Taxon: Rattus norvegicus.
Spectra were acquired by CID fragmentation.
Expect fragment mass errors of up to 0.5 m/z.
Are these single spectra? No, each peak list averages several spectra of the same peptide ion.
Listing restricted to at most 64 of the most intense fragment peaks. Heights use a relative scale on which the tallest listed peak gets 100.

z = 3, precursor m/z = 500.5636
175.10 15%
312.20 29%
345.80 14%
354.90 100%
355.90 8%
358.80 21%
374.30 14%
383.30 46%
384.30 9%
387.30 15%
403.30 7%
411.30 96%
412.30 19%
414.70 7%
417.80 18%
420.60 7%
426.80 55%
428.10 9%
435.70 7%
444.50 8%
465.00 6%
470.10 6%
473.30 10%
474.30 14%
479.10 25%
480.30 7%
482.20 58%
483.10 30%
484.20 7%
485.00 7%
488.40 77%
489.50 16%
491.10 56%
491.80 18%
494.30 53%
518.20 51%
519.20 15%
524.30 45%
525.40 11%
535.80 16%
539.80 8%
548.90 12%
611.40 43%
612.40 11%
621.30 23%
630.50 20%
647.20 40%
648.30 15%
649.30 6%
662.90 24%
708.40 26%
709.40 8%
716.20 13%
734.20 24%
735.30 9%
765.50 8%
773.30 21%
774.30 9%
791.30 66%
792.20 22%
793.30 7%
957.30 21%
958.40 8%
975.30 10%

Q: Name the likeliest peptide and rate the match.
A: Q(-17.03)EYDESGPSIVHR (confidence 0.99)

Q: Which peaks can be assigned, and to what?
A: y1 175.10, y2 312.20, y3 411.30, y4 524.30, y5 611.40, y6 708.40, y6^2 354.90, y7 765.50, y7^2 383.30, y8^2 426.80, y9^2 491.10, y10^2 548.90, y11^2 630.50, y11^3 420.60, b9^2 488.40, y10-H2O^2 539.80, y3 iso1 412.30, y4 iso1 525.40, y5 iso1 612.40, y6 iso1 709.40

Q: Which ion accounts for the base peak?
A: m/z 354.90 represents y6^2, namely the last 6 residues (PSIVHR), charge 2+.

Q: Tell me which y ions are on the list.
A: y1, y2, y3, y4, y5, y6, y7, y8, y9, y10 and y11.

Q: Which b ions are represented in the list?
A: b9.